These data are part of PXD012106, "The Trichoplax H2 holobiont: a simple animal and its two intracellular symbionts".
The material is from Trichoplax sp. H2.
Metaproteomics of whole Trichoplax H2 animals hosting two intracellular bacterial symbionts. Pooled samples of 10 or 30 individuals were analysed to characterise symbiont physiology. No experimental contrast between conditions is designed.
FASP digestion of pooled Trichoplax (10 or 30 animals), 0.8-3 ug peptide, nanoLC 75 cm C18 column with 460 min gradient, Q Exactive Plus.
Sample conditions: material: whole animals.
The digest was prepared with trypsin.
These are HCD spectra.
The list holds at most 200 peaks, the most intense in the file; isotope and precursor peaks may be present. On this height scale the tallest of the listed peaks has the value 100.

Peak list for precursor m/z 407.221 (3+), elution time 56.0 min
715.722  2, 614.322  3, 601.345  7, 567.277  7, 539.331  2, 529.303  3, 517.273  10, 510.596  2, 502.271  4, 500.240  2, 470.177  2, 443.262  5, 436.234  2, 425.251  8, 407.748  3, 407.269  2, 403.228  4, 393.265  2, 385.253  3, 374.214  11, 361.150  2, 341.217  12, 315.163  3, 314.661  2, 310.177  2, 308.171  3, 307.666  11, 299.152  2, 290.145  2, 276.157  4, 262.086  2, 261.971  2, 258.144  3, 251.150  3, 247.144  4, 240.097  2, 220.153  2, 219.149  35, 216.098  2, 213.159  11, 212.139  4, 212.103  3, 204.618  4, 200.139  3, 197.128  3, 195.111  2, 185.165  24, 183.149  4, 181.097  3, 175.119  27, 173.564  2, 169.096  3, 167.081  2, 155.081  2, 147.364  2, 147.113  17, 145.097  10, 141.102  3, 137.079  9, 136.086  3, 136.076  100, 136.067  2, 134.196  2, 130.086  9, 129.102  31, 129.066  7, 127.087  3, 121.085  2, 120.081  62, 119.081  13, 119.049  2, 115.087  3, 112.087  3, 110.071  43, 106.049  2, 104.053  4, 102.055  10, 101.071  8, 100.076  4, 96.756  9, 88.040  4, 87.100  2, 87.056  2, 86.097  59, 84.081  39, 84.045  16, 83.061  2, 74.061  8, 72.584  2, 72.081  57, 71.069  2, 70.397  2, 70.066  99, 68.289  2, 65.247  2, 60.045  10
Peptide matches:
#1 KVQSYPNIDR	0.95
Modifications: none
Molecular formula: C53H86N16O17
Theoretical neutral mass: 1218.6357 Da
Matched intensity: 52%
Fragment matches: 60.05 -> immonium S | 70.07 -> immonium P | 71.07 -> immonium P iso1 | 72.08 -> immonium V | 84.05 -> immonium Q-NH3 | 84.08 -> immonium K-NH3 | 86.10 -> immonium L/I | 87.06 -> immonium N | 87.10 -> immonium L/I iso1 | 88.04 -> immonium D | 101.07 -> immonium Q | 112.09 -> immonium R-NH3 | 136.08 -> immonium Y | 137.08 -> immonium Y iso1 | 175.12 -> y1 | 212.10 -> internal PN | 216.10 -> internal QS | 290.15 -> y2 | 299.15 -> y5-NH3++ | 307.67 -> y5++ | 308.17 -> y5++ iso1 | 315.16 -> internal VQS | 403.23 -> y3 | 425.25 -> b4-H2O | 443.26 -> b4 | 500.24 -> y4-NH3 | 517.27 -> y4 | 614.32 -> y5